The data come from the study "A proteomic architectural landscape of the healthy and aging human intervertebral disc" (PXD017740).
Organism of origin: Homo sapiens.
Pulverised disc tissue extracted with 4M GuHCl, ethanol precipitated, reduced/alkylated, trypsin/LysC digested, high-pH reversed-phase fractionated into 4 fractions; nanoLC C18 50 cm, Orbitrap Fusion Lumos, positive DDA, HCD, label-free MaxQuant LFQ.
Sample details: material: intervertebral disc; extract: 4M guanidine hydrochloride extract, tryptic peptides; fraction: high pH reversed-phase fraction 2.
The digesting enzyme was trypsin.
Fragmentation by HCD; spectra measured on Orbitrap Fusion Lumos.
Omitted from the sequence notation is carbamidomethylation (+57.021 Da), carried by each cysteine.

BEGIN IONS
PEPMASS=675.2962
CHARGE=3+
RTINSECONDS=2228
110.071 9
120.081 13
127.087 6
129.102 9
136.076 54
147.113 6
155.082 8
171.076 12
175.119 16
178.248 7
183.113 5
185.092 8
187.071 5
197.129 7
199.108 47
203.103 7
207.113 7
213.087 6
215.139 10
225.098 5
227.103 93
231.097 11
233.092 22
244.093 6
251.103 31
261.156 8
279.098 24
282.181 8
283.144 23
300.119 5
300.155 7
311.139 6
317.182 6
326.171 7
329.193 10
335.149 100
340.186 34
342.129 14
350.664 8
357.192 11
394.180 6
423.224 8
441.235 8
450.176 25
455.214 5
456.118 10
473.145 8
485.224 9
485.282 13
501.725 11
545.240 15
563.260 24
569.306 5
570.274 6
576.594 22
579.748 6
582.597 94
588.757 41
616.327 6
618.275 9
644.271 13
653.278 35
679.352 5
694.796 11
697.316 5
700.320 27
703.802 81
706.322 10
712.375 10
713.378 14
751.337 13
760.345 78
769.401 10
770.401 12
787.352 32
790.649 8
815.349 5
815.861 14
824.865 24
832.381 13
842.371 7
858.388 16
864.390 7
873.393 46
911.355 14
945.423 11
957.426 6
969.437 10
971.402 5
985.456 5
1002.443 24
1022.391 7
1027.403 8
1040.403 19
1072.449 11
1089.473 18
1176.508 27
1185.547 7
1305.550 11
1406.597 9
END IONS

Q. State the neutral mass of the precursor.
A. The value is 2022.867 Da, the product of (m/z − 1.00728) and 3.

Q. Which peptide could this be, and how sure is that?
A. YDPELTESSGSASHIDCR (very likely)

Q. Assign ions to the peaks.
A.
110.07	H immonium
136.08	Y immonium
175.12	y1
185.09	int DP-CO
197.13	int LT-H2O
199.11	int PE-CO
203.10	int TE-CO
213.09	int DP
215.14	int LT
225.10	int SH
227.10	int PE
231.10	int TE
251.10	a2
279.10	b2
335.15	y2
340.19	int PEL
342.13	int DPE
350.66	y5²⁺
394.18	y6²⁺
441.24	int PELT
450.18	y3
455.21	int DPEL
501.73	y9²⁺
545.24	y10²⁺
563.26	y4
570.27	int PELTE
579.75	y11-H2O²⁺
582.60	y16³⁺
588.76	y11²⁺
618.28	b5
644.27	y12-H2O²⁺
653.28	y12²⁺
694.80	y13-H2O²⁺
700.32	y5
703.80	y13²⁺
751.34	y14-H2O²⁺
760.35	y14²⁺
787.35	y6
815.86	y15-H2O²⁺
824.87	y15²⁺
858.39	y7
864.39	y16-H2O²⁺
873.39	y16²⁺
945.42	y8
1002.44	y9
1072.45	y10-NH3
1089.47	y10
1176.51	y11
1305.55	y12
1406.60	y13